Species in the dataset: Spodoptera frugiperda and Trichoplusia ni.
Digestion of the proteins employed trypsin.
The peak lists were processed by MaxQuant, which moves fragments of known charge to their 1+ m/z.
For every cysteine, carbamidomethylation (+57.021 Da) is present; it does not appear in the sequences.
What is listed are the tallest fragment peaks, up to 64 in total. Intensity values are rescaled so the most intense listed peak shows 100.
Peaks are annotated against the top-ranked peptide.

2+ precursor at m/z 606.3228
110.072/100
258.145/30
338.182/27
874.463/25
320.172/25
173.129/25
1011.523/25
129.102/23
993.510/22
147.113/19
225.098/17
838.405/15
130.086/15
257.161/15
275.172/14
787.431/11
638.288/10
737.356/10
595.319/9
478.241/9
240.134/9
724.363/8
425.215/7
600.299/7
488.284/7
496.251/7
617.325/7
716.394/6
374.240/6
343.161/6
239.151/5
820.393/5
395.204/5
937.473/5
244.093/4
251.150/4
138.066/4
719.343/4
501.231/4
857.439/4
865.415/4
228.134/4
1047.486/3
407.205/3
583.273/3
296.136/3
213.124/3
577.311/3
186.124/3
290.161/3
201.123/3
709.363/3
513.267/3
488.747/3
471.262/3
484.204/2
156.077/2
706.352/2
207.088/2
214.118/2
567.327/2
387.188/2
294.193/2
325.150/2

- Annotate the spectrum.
  147.113: y1+, 275.172: y2+, 374.240: y3+, 488.284: y4+, 617.325: y5+, 716.394: y6+, 787.431: y7+, 874.463: y8+, 1011.523: y9+, 201.123: b2+, 338.182: b3+, 425.215: b4+, 496.251: b5+, 595.319: b6+, 724.363: b7+, 838.405: b8+, 937.473: b9+, 129.102: y1-H2O+, 130.086: y1-NH3+, 257.161: y2-H2O+, 258.145: y2-NH3+, 471.262: y4-NH3+, 600.299: y5-NH3+, 857.439: y8-NH3+, 993.510: y9-H2O+, 320.172: b3-H2O+, 407.205: b4-H2O+, 478.241: b5-H2O+, 577.311: b6-H2O+, 706.352: b7-H2O+, 820.393: b8-H2O+, 173.129: a2+, 567.327: a6+, 186.124: internal NV-CO, 207.088: internal HS-H2O, 214.118: internal NV, 225.098: internal HS, 228.134: internal VQ, 244.093: internal EN, 251.150: internal LH, 296.136: internal HSA, 325.150: internal VEN-H2O, 343.161: internal VEN, 387.188: internal SAVE, 395.204: internal HSAV, 110.072: immonium H

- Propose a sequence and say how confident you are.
  SLHSAVENVQK
Est. probability: 99%

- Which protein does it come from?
  H/ACA ribonucleoprotein complex subunit 4 (LOC118278586, A0A2H1VJ55, Spodoptera frugiperda), residues 157 to 167.